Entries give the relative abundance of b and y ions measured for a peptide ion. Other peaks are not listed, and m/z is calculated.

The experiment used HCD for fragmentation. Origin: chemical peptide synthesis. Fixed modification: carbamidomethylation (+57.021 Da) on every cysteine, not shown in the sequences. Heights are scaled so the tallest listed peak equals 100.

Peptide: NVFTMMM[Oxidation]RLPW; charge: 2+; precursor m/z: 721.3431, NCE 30
205.097;10 "y1+",
214.119;42 "b2+",
302.150;100 "y2+",
361.187;17 "b3+",
415.234;4 "y3+",
462.235;6 "b4+",
490.729;3 "y7++",
514.230;4 "b8++",
571.335;9 "y4+",
593.275;2 "b5+",
614.787;2 "y9++",
664.322;2 "y10++",
718.370;10 "y5+",
724.316;1 "b6+",
849.411;20 "y6+",
980.451;18 "y7+",
1027.452;13 "b8+",
1081.499;28 "y8+",
1140.536;30 "b9+",
1228.568;32 "y9+"

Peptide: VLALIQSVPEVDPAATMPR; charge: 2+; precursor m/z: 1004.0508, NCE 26
213.160;1 "b2+",
272.172;3 "y2+",
284.197;6 "b3+",
397.281;15 "b4+",
403.212;2 "y3+",
504.260;1 "y4+",
510.365;9 "b5+",
638.424;6 "b6+",
725.456;6 "b7+",
743.387;15 "y7+",
824.524;9 "b8+",
858.414;6 "y8+",
957.482;2 "y9+",
1086.525;1 "y10+",
1183.578;100 "y11+",
1282.646;8 "y12+",
1369.678;12 "y13+",
1497.737;9 "y14+",
1610.821;2 "y15+"

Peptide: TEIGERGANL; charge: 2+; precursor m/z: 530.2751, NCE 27
132.102;4 "y1+",
231.098;100 "b2+",
246.145;6 "y2+",
344.182;9 "b3+",
401.203;1 "b4+",
415.230;19 "y8++",
464.728;6 "b9++",
479.751;1 "y9++",
659.347;5 "y6+",
686.347;2 "b6+",
716.369;66 "y7+",
814.405;9 "b8+",
829.453;79 "y8+",
928.448;6 "b9+",
958.495;2 "y9+"

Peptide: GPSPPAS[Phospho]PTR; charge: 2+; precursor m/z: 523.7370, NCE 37
155.081;51 "b2+",
175.119;28 "y1+",
242.114;24 "b3+",
354.657;31 "y6++",
373.219;44 "y3+",
403.184;100 "y7++",
540.218;5 "y4+",
611.255;3 "y5+",
805.360;23 "y7+",
892.392;12 "y8+"

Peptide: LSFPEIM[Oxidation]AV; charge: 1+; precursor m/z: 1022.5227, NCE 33
189.123;2 "y2+",
201.123;5 "b2+",
336.159;46 "y3+",
348.192;7 "b3+",
445.245;5 "b4+",
449.243;31 "y4+",
574.287;22 "b5+",
675.338;100 "y6+",
687.371;6 "b6+",
822.407;16 "y7+",
834.407;4 "b7+",
905.444;3 "b8+"

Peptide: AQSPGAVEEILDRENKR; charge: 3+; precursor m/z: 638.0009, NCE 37
175.119;54 "y1+",
200.103;66 "b2+",
287.135;18 "b3+",
303.214;7 "y2+",
351.704;15 "y5++",
409.217;1 "y6++",
417.257;8 "y3+",
465.759;2 "y7++",
522.301;12 "y8++",
546.299;9 "y4+",
586.823;18 "y9++",
651.344;21 "y10++",
700.878;22 "y11++",
702.401;23 "y5+",
736.397;25 "y12++",
764.908;64 "y13++",
813.434;100 "y14++",
817.427;2 "y6+",
856.950;80 "y15++"

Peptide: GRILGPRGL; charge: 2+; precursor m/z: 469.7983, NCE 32
132.102;9 "y1+",
189.123;21 "y2+",
214.130;33 "b2+",
327.214;9 "b3+",
375.740;55 "b7++",
404.251;9 "b8++",
440.298;39 "b4+",
441.288;9 "y8++",
442.277;15 "y4+",
497.319;48 "b5+",
499.299;100 "y5+",
594.372;3 "b6+",
612.383;91 "y6+",
725.467;73 "y7+"

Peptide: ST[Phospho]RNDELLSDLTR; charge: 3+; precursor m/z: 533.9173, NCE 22
175.119;1 "y1+",
276.167;4 "y2+",
296.158;6 "y5++",
327.616;1 "b5++",
352.701;16 "y6++",
389.251;8 "y3+",
392.137;9 "b6++",
409.243;5 "y7++",
448.679;19 "b7++",
504.278;22 "y4+",
548.737;3 "b9++",
591.310;100 "y5+",
606.251;2 "b10++",
654.224;2 "b5+",
704.394;45 "y6+",
783.267;27 "b6+",
817.478;5 "y7+",
896.351;48 "b7+",
1009.435;5 "b8+"

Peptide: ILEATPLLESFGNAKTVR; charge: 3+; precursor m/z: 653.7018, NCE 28
175.119;3 "y1+",
227.175;32 "b2+",
274.187;1 "y2+",
356.218;9 "b3+",
375.235;3 "y3+",
427.255;3 "b4+",
490.270;3 "y9++",
503.330;2 "y4+",
528.303;2 "b5+",
554.791;3 "y10++",
574.367;1 "y5+",
611.333;9 "y11++",
625.356;2 "b6+",
667.875;3 "y12++",
688.410;2 "y6+",
716.401;100 "y13++",
745.432;9 "y7+",
766.925;27 "y14++",
802.444;28 "y15++",
866.965;69 "y16++",
892.500;5 "y8+",
923.507;14 "y17++",
979.532;11 "y9+",
1108.575;10 "y10+",
1221.659;5 "y11+",
1431.795;3 "y13+"

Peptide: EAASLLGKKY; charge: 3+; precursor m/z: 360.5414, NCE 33
182.081;18 "y1+",
201.087;2 "b2+",
248.150;4 "y4++",
272.124;1 "b3+",
304.692;21 "y5++",
310.176;82 "y2+",
359.156;1 "b4+",
361.234;23 "y6++",
404.750;42 "y7++",
438.271;18 "y3+",
440.269;22 "y8++",
475.787;2 "y9++",
495.293;93 "y4+",
608.377;100 "y5+",
721.461;16 "y6+",
808.493;12 "y7+"

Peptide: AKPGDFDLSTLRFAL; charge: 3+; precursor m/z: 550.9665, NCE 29
132.102;30 "y1+",
200.139;51 "b2+",
203.139;8 "y2+",
310.200;1 "y5++",
350.207;2 "y3+",
354.214;1 "b4+",
360.724;8 "y6++",
366.172;6 "b7++",
404.240;3 "y7++",
422.714;2 "b8++",
466.230;2 "b9++",
469.241;4 "b5+",
506.309;35 "y4+",
616.309;4 "b6+",
619.393;65 "y5+",
651.346;12 "b12++",
720.440;88 "y6+",
724.880;17 "b13++",
726.380;27 "y13++",
731.336;80 "b7+",
760.399;22 "b14++",
807.472;100 "y7+",
844.420;23 "b8+",
920.556;9 "y8+",
931.452;5 "b9+",
1032.500;3 "b10+",
1035.583;4 "y9+",
1354.700;1 "y12+"

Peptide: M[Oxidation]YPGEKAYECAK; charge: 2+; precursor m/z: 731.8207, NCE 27
147.113;4 "y1+",
218.150;2 "y2+",
311.106;18 "b2+",
378.181;7 "y3+",
507.223;2 "y4+",
576.771;100 "y10++",
658.303;4 "y11++",
670.286;4 "y5+",
741.324;7 "y6+",
869.419;7 "y7+",
1055.483;4 "y9+",
1085.461;2 "b9+",
1152.535;58 "y10+"

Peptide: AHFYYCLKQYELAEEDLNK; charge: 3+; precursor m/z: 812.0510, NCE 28
147.113;13 "y1+",
209.103;100 "b2+",
261.156;16 "y2+",
356.172;42 "b3+",
374.240;8 "y3+",
489.267;11 "y4+",
519.235;13 "b4+",
606.287;11 "b9++",
618.309;11 "y5+",
682.298;16 "b5+",
687.819;13 "b10++",
740.370;11 "y12++",
747.352;21 "y6+",
818.389;32 "y7+",
842.329;13 "b6+",
876.927;13 "y14++",
908.922;8 "b14++",
931.473;26 "y8+",
955.413;26 "b7+",
958.459;21 "y15++",
1030.957;18 "b16++",
1039.991;37 "y16++",
1060.516;29 "y9+",
1083.508;13 "b8+",
1113.525;87 "y17++",
1223.579;26 "y10+",
1351.638;24 "y11+",
1479.733;13 "y12+"